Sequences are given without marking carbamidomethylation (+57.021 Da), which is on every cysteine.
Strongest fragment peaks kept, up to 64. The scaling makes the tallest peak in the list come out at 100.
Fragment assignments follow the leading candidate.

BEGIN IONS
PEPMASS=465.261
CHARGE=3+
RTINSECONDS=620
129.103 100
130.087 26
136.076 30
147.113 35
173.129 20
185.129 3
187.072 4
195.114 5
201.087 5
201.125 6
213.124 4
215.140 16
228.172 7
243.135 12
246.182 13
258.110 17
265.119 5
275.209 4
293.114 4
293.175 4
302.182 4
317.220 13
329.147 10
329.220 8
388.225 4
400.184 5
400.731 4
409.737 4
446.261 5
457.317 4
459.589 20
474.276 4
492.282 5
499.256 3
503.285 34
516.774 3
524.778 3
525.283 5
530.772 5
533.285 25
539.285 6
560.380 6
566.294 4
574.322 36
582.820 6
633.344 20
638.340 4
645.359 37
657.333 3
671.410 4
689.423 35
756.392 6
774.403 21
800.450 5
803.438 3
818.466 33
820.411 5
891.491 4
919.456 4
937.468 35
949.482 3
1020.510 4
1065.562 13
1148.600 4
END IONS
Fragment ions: y1 147.113, y2 246.182, y3 317.220, y4 446.261, y5 503.285, y6 574.322, y7 645.359, y8 774.403, y9 937.468, y10 1065.562, y10(2+) 533.285, y11(2+) 582.820, y12(2+) 633.344, b3 329.220, b4 457.317, b8 891.491, b10(2+) 539.285, b11 1148.600, y1-18 129.103, y1-17 130.087, y2-18 228.172, y8-18 756.392, y9-18 919.456, b2-17 213.124, b5-17(2+) 302.182, b7-17 803.438, b10-17(2+) 530.772, b11-17(2+) 566.294, prec-17(3+) 459.589, TV-28 internal 173.129, GE internal 187.072, EA internal 201.087, TV internal 201.125, AGE internal 258.110, YE-28 internal 265.119, YE internal 293.114, EAAG internal 329.147, TVKY internal 492.282, Imm-Y 136.076
Sequence: KTVKYEAAGEAVK (confidence 99%)
Modifications: none
Chemical formula: C62H104N16O20
Explained intensity: 77%
Bond coverage: 12 of 12
Organism: Homo sapiens
Residues the ladder does not order: none

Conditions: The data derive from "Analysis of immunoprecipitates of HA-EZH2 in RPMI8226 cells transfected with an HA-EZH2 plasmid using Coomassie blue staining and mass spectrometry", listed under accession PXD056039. The sample material stems from Homo sapiens. For digestion, trypsin was used. Spectra were recorded on LTQ Orbitrap using HCD fragmentation.